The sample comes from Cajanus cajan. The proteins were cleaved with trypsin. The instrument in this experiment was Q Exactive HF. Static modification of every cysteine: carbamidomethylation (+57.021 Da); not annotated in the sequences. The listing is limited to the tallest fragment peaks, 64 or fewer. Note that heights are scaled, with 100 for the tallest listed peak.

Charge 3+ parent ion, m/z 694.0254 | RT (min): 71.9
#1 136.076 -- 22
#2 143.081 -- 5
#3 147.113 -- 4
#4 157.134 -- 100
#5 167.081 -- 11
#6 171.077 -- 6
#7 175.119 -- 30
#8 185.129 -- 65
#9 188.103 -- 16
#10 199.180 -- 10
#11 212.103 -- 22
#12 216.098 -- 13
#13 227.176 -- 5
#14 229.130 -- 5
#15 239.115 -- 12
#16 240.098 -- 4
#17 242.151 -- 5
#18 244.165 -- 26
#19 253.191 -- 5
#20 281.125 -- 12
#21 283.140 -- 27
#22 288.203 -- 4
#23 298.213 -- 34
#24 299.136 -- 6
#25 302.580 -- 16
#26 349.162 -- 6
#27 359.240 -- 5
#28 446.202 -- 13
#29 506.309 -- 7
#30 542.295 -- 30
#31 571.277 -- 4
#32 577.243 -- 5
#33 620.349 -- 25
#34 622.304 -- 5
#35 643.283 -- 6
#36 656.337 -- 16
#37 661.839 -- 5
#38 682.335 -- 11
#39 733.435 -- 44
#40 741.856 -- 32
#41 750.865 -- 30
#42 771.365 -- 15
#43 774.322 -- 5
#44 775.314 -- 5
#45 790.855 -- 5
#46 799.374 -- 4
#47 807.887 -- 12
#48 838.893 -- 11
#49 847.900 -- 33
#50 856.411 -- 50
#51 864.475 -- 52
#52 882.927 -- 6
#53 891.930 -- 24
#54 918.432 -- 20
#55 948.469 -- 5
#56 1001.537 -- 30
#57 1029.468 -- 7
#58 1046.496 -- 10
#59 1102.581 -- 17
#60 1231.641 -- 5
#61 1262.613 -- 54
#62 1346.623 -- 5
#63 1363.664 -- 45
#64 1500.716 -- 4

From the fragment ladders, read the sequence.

The precursor at m/z 694.0254 with charge 3+ has a neutral mass of 2079.054 Da.

For the y series, read from the C-terminus and start from water plus a proton (19.018):
y1 175.119: +156.101 = R
y2 288.203: +113.084 = L/I
y3 359.240: +71.037 = A
y4 506.309: +147.069 = F
y5 620.349: +114.040 = N
y6 733.435: +113.086 = L/I
y7 864.475: +131.040 = M
y8 1001.537: +137.062 = H
y9 1102.581: +101.044 = T
y10 1262.613: +160.032 = C(+57.02)
y11 1363.664: +101.051 = T
y12 1500.716: +137.052 = H
Difference between MH+ and the last y ion: 579.35 = a gap, not read here

Reading the b ions from the N-terminus, with a proton (1.007) as the start:
b2 185.129: +184.122 = a gap that fits A + L/I (order open)
b3 298.213: +113.084 = L/I

Between the cleavages of b 298.213 and y 1500.716, by the precursor mass: 282.14 = a gap, not read here

These singly charged ions give only part of the sequence: <gap 184.122>L<gap 282.14>HTCTHMLNFALR. I and L are not distinguished.

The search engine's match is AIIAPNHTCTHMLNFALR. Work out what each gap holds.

184.122: AI, 184.121 by calculation
282.14: APN, 282.133 by calculation
Calculated mass 2079.051 Da; observed 2079.054 Da.

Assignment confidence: very strong, 99%
Peak labels:
157.134	a2
175.119	y1
185.129	b2
199.180	int. II-CO
212.103	int. PN
227.176	int. II
239.115	int. HT
283.140	int. APN
288.203	y2
298.213	b3
349.162	int. PNH
359.240	y3
506.309	y4
620.349	y5
682.335	y11++
733.435	y6
741.856	y12-H2O++
750.865	y12++
799.374	y13-NH3++
807.887	y13++
847.900	y14-NH3++
856.411	y14++
864.475	y7
882.927	y15-H2O++
891.930	y15++
948.469	y16++
1001.537	y8
1102.581	y9
1262.613	y10
1346.623	y11-NH3
1363.664	y11
1500.716	y12
Looks chimeric with: NTPNAYMLQQFDNPSNPK (3+), giving y1 147.113, b2 216.098, y2 244.165, y5 542.295, y6 656.337, y7 771.365, y8 918.432, y9 1046.496